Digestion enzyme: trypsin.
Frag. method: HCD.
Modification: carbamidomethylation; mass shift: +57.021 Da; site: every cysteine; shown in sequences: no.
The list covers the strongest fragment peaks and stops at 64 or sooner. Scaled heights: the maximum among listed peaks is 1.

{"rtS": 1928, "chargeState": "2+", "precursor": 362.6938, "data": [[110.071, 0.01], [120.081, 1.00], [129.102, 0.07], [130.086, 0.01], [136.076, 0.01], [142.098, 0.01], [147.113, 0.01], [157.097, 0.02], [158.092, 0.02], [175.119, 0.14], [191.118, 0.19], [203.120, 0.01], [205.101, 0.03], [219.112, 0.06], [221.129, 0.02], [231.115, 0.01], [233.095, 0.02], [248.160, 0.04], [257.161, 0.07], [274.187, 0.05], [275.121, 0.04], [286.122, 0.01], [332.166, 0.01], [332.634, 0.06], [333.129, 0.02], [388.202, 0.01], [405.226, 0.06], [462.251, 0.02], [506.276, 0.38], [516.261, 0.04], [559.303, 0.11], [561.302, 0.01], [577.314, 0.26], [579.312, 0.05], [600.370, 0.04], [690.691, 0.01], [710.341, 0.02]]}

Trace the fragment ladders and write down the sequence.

For precursor m/z 362.6938 and charge 2+: neutral mass 723.373 Da.

y ions read from the C-terminal end; the starting point is water plus a proton (19.018):
y1 175.119: +156.101 = R
y2 274.187: +99.068 = V
y3 405.226: +131.039 = M
y4 506.276: +101.050 = T
y5 577.314: +71.038 = A
Step from the final y ion to the whole peptide (MH+): 147.07 = F

The peptide in the match is FATMVR, at 723.374 Da by calculation.

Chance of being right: 0.99
Peaks accounted for: 120.081 (immonium F); 506.276 (y4); 577.314 (y5); 191.118 (a2); 175.119 (y1); 559.303 (y5-H2O); 257.161 (y2-NH3); 219.112 (b2); 405.226 (y3); 274.187 (y2); 205.101 (int TM-CO); 233.095 (int TM); 158.092 (y1-NH3); 388.202 (y3-NH3); 332.166 (int TMV); 231.115 (int MV); 203.120 (int MV-CO)